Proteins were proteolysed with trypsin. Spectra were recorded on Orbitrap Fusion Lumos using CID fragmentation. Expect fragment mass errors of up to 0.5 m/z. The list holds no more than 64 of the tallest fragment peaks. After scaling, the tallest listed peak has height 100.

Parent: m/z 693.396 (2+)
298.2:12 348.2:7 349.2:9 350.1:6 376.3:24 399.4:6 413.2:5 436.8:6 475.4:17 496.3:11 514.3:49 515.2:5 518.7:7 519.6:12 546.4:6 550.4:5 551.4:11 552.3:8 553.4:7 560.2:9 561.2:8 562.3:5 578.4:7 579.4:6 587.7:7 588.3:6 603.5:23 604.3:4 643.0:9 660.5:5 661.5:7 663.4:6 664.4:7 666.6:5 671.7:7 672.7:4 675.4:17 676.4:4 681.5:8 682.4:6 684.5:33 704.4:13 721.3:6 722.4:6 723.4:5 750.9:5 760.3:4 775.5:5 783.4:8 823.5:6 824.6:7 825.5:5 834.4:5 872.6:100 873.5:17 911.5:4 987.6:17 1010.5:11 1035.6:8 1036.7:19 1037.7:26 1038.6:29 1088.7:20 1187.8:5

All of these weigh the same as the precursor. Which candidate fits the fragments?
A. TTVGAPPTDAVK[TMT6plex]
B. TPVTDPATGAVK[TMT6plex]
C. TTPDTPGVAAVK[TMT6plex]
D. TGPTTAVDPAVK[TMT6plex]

TPVTDPATGAVK[TMT6plex], labeled B. Matching b and y ions: 8 for A, 19 for B, 6 for C and 7 for D.

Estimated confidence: high
Peak labels:
  298.2 b3
  376.3 y1
  399.4 b4
  436.8 y7²⁺
  475.4 y2
  496.3 b5-H2O
  514.3 b5
  515.2 b5 M+1
  546.4 y3
  603.5 y4
  604.3 y4 M+1
  643.0 y11²⁺
  664.4 b7-H2O
  682.4 b7
  684.5 parent-H2O²⁺
  704.4 y5
  775.5 y6
  783.4 b8
  872.6 y7
  873.5 y7 M+1
  911.5 b10
  987.6 y8
  1010.5 b11
  1088.7 y9
  1187.8 y10